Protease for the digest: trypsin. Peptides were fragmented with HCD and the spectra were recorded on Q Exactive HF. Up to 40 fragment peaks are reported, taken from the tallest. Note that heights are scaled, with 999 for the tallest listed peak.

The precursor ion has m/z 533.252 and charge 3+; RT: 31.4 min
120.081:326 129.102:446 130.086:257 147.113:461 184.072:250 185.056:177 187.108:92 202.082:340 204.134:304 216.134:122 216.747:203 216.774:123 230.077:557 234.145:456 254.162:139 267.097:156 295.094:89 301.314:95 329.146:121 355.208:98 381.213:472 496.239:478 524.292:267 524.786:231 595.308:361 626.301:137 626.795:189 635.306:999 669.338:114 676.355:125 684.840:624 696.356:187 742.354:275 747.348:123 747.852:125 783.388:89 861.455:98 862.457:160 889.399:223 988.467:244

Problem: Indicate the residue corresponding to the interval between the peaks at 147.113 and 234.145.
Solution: The step is 87.032; serine (S) has residue mass 87.032 and matches it.

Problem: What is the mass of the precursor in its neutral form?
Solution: From (m/z − 1.00728) × 3 we get 1596.734 Da.

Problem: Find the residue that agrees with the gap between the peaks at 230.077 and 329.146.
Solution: A residue mass of 99.068, that of valine (V), matches the observed gap of 99.069.

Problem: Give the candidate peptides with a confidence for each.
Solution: NDVSRENSTVDFSK (secure, 99%)

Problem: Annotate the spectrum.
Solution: y11^2 at 635.31; y12^2 at 684.84; b2 at 230.08; y4 at 496.24; y3 at 381.21; y1 at 147.11; y2 at 234.15; y1-H2O at 129.10; y5 at 595.31; a2 at 202.08; immonium F at 120.08; y13^2 at 742.35; y1-NH3 at 130.09; y11-NH3^2 at 626.80; y6 at 696.36; y11-H2O^2 at 626.30; y2-H2O at 216.13; b3 at 329.15; VS internal at 187.11; y7 at 783.39

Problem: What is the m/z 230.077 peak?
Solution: m/z 230.077 is assigned as b2, that is, the first 2 residues (ND), charge 1+.

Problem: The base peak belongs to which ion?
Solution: mz=635.306; ion=y11^2; description=the last 11 residues (SRENSTVDFSK), charge 2+